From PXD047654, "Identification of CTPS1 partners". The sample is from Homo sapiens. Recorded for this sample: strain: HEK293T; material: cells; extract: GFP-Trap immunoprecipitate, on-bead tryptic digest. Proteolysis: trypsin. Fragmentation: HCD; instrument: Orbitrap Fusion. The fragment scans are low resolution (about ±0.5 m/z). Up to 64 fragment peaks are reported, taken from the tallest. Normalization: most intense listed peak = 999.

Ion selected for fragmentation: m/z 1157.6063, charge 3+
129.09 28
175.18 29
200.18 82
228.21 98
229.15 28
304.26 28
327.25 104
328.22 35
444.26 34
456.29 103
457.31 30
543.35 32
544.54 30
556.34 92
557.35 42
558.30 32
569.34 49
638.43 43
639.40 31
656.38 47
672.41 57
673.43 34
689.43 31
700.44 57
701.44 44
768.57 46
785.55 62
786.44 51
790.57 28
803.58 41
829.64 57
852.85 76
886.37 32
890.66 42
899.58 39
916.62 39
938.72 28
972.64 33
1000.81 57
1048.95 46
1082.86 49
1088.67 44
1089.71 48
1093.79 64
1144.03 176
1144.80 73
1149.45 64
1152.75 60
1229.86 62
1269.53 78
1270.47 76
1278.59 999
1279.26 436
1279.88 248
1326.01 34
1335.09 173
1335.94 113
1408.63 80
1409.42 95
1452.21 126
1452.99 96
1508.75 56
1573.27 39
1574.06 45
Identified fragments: 175.18 [y1], 200.18 [a2], 228.21 [b2], 304.26 [y2], 327.25 [b3], 456.29 [b4], 457.31 [b4 iso1], 543.35 [y4-H2O], 569.34 [b5], 638.43 [b6-H2O], 656.38 [b6], 689.43 [y5], 790.57 [y6], 803.58 [b7], 899.58 [b8-NH3], 916.62 [b8], 1000.81 [y18++], 1088.67 [y9], 1144.03 [y21++], 1229.86 [y23++], 1278.59 [y24++], 1335.09 [y25++], 1452.21 [y27++]
Ranked matches:
  NLVELSFLPGDTGKPDVLSASLEGQLTKQEER (90%)
Formula: C151H248N40O53
Precursor error: +0.9 ppm
Bonds covered: 15 of 31
From protein: Protein RRP5 homolog (PDCD11, Q14690)
Protein's organism: Homo sapiens
Observed mass: 3469.797 Da
Stretches of unproven order: N1-L2, G10-D11, T12-K14, P15-E23, G24-L26, K28-E30